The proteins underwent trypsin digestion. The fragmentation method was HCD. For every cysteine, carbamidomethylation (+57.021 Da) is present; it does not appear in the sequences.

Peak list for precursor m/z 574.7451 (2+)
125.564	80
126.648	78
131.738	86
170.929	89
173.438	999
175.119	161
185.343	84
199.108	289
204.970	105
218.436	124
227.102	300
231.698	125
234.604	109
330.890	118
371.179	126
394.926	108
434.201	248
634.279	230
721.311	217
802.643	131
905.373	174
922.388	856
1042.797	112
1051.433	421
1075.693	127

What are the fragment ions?
175.12 [y1] | 199.11 [a2] | 227.10 [b2] | 434.20 [y4] | 634.28 [y6] | 721.31 [y7] | 905.37 [y9-NH3] | 922.39 [y9] | 1051.43 [y10]

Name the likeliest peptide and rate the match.
PESNSAEGSDR [secure, 99%]

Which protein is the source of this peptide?
2-hydroxyacyl-CoA lyase 1 (Hacl1, Q9QXE0), residues 2 to 12; number of other genes with the same peptide: 1.